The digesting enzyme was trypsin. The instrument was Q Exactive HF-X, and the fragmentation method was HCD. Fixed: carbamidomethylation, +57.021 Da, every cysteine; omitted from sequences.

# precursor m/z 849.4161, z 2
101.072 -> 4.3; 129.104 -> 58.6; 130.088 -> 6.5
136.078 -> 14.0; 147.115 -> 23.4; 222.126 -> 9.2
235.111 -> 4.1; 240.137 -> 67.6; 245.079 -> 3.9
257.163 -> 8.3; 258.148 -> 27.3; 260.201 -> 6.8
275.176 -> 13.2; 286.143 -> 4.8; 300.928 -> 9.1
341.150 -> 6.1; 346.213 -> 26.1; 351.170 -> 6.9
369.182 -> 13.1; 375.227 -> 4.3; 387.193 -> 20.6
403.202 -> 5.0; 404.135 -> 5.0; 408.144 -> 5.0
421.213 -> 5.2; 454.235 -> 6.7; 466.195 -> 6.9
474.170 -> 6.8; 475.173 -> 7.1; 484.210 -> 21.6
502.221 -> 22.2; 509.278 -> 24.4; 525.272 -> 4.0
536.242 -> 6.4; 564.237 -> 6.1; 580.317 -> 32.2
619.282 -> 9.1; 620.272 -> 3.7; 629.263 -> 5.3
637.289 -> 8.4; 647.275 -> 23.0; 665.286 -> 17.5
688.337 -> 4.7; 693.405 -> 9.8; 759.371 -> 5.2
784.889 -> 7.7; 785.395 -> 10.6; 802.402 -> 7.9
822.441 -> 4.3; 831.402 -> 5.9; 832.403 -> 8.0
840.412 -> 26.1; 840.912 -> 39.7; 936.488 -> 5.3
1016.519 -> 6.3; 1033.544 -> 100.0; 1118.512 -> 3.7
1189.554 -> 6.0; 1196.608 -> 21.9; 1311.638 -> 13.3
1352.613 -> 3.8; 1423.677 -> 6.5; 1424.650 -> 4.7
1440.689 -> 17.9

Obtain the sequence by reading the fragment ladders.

The neutral mass is 1696.818 Da for the 2+ precursor at m/z 849.4161.

y ions in order from the C-terminus, measured from water plus a proton (19.018):
y1 147.115: +128.097 = K
y2 275.176: +128.061 = Q
y3 346.213: +71.037 = A
y4 509.278: +163.065 = Y
y5 580.317: +71.039 = A
y6 693.405: +113.088 = L/I
y7 822.441: +129.036 = E
y8 936.488: +114.047 = N
y9 1033.544: +97.056 = P
y10 1196.608: +163.064 = Y
y11 1311.638: +115.030 = D
y12 1440.689: +129.051 = E
Gap from the last y ion to MH+: 257.14 = possibly A + W, or E + K, or R + T (order not shown)

Reading the b ions from the N-terminus, with a proton (1.007) as the start:
b2 258.148: +257.141 = possibly E + K, or R + T (order not shown)
b3 387.193: +129.045 = E
b4 502.221: +115.028 = D
b5 665.286: +163.065 = Y
b(n) 1118.512: +453.226 = an unread stretch
b(n) 1189.554: +71.042 = A
b(n) 1352.613: +163.059 = Y
The whole peptide (MH+ - H2O) lies 327.20 above the last b ion, matching an unread stretch

Putting the steps together: <gap 257.141>EDYPNELAYAQK. This is not a full sequence. L = Leu or Ile.

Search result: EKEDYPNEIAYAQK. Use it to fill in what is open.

257.141 = EK (calculated 257.138)
The peptide's calculated mass is 1696.794 Da.

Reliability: 0.99
Annotated peaks:
| m/z | ion |
|---|---|
| 1033.544 | y9 |
| 240.137 | b2-H2O |
| 129.104 | y1-H2O |
| 840.912 | parent-H2O(2+)+i |
| 580.317 | y5 |
| 258.148 | b2 |
| 840.412 | parent-H2O(2+) |
| 346.213 | y3 |
| 509.278 | y4 |
| 147.115 | y1 |
| 647.275 | b5-H2O |
| 502.221 | b4 |
| 1196.608 | y10 |
| 484.210 | b4-H2O |
| 387.193 | b3 |
| 1440.689 | y12 |
| 665.286 | b5 |
| 136.078 | imm Y |
| 1311.638 | y11 |
| 275.176 | y2 |
| 369.182 | b3-H2O |
| 785.395 | y13(2+)+i |
| 693.405 | y6 |
| 637.289 | a5 |
| 257.163 | y2-H2O |
| 784.889 | y13(2+) |
| 454.235 | int(PNEI) |
| 130.088 | y1-NH3 |
| 536.242 | int(KEDY) |
| 1016.519 | y9-NH3 |
| 341.150 | int(PNE) |
| 1189.554 | b10 |
| 936.488 | y8 |
| 408.144 | int(EDY) |
| 688.337 | int(PNEIAY) |
| 822.441 | y7 |
| 101.072 | imm Q |
| 235.111 | int(AY) |
| 525.272 | int(PNEIA) |
| 245.079 | int(ED) |
| 1352.613 | b11 |
| 1118.512 | b9 |